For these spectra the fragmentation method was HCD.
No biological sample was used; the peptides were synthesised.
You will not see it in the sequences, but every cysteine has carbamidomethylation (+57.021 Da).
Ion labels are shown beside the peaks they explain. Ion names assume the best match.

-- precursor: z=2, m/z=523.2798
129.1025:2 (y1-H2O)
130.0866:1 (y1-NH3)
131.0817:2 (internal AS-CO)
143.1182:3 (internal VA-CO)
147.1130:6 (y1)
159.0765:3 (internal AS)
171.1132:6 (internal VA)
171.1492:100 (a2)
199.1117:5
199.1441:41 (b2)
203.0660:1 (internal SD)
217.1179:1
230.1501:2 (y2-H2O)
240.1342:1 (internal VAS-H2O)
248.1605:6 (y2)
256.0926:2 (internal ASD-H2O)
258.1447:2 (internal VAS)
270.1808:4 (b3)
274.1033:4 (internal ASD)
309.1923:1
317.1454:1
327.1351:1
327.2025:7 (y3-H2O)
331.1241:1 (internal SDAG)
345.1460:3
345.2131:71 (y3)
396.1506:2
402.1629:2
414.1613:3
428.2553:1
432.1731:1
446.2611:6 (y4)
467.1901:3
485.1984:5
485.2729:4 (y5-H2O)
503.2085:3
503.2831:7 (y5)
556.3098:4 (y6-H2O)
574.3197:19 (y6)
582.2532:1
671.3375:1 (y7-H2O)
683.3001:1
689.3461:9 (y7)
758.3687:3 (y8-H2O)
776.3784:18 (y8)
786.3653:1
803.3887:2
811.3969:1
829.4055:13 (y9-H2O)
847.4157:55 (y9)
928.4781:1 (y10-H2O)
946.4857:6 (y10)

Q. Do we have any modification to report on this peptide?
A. The answer is no.

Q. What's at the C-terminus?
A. K, that is, lysine.

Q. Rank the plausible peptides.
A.
#1 VVASDAGTPTK - 99%

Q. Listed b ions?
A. b2 and b3.